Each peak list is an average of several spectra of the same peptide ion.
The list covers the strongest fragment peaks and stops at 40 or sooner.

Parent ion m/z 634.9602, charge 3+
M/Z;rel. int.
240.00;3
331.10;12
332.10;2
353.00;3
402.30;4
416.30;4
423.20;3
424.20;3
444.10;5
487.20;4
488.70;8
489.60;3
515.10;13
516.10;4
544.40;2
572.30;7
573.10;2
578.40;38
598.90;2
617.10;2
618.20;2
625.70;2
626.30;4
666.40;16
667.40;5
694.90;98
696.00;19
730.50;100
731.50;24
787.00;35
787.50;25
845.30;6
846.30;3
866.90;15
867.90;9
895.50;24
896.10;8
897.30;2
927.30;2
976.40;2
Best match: IGC(+57.02)IAGPEEMPLC(+57.02)HYR
Confidence: confident, 99%
Chemical formula: C81H127N23O24S3
Monoisotopic mass: 1901.8586 Da
Cleavages seen: 8 of 15
From protein: HTH-type transcriptional repressor CytR (cytR, P0ACN7)
Residues: 187-202
Protein's organism: Escherichia coli
Order not fixed by the main ion series: P7-E9, P11-R16
Explained peaks:
b3	331.10
y6 2+	423.20
b4	444.10
y7 2+	488.70
b5	515.10
b5 iso1	516.10
b6	572.30
b11 2+ or y14 3+	578.40
y10 2+	666.40
y11 2+	694.90
y12 2+	730.50
y13 2+	787.00
y6	845.30
y6 iso1	846.30
y14 2+	866.90
y15 2+	895.50
b9	927.30
y7	976.40

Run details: Organism: Escherichia coli. Peptides were fragmented with CID. Fragment tolerance: 0.5 m/z.